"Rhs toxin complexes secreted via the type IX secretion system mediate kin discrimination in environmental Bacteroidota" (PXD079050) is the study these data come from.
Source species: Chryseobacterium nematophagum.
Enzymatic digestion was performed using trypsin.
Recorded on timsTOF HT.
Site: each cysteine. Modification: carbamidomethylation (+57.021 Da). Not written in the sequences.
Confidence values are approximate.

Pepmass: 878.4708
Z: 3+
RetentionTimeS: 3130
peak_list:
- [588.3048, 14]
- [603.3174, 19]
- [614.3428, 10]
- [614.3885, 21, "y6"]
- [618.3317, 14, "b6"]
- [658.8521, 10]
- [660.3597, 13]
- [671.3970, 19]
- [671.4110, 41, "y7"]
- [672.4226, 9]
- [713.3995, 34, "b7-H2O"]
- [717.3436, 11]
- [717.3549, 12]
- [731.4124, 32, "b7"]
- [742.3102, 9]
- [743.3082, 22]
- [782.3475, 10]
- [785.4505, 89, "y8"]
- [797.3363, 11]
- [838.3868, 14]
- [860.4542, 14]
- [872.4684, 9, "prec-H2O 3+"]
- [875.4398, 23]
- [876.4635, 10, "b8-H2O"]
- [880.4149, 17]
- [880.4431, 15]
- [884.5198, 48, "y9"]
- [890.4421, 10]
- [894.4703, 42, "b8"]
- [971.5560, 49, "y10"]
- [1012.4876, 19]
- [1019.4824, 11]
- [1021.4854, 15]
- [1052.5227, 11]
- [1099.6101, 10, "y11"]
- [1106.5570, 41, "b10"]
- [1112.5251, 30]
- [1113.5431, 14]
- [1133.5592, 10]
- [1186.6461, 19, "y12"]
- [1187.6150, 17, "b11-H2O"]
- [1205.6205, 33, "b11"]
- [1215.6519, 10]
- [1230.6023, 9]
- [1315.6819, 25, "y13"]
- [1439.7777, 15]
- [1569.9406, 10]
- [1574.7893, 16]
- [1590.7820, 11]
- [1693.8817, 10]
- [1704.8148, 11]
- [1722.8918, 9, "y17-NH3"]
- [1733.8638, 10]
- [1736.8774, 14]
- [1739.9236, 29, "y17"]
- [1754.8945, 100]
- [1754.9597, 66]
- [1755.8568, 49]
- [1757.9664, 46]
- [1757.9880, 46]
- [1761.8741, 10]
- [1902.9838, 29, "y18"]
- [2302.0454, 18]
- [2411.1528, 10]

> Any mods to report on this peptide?
No, none.

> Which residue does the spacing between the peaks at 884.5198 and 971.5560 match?
That is a gap of 87.0362, so it matches serine (S) (residue mass 87.0320).

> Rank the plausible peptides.
- FLAQGTIYPDVIESQSVNGPSAVIK - 99%

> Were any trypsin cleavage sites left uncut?
There are none.

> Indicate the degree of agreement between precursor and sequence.
From the calculated m/z, 878.4656, an error of +6.0 ppm follows.

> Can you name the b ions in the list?
b6, b7, b8, b10 and b11.

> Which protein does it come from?
GMP synthase [glutamine-hydrolyzing] (guaA, A0A3M7LCH9), residues 316 to 340.